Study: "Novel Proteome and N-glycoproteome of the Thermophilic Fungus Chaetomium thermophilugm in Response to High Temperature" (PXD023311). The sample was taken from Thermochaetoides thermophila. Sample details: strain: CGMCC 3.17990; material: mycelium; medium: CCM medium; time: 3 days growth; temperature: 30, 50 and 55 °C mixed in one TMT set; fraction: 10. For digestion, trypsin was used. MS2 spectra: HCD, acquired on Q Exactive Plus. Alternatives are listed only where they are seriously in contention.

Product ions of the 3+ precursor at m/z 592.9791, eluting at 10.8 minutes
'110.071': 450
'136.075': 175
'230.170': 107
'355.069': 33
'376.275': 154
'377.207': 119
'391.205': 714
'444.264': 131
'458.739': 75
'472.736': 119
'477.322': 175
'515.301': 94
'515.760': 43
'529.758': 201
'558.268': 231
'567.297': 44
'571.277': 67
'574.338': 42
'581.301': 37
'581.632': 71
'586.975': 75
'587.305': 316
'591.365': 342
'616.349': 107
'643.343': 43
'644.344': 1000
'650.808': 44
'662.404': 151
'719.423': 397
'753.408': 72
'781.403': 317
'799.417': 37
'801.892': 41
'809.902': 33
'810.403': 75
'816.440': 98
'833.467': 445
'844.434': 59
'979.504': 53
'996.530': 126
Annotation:
| m/z | ion |
|---|---|
| 110.071 | immonium H |
| 136.075 | immonium Y |
| 230.170 | intact tag |
| 376.275 | y1 |
| 391.205 | b5^2 |
| 444.264 | b2 |
| 472.736 | b6^2 |
| 477.322 | y2 |
| 515.301 | b3 |
| 529.758 | b7^2 |
| 558.268 | b8^2 |
| 567.297 | y8^2 |
| 574.338 | y3-17 |
| 586.975 | p-18^3 |
| 587.305 | p-17^3 |
| 591.365 | y3 |
| 616.349 | a4 |
| 644.344 | b4 |
| 650.808 | b10^2 |
| 662.404 | y4 |
| 719.423 | y5 |
| 753.408 | a5 |
| 781.403 | b5 |
| 816.440 | y6-17 |
| 833.467 | y6 |
| 979.504 | y7-17 |
| 996.530 | y7 |
Proposed peptide: (tmt)-VDAEHYNGANTK(tmt) - 0.99
PTMs: a TMT 6/10/11-plex tag on the N-terminus and a TMT 6/10/11-plex tag on K12; Formula: C71[13C]8H123N19[15N]2O25; Calculated mass: 1775.9208 Da; Species: Chaetomium thermophilum; Precursor neutral mass: 1775.915 Da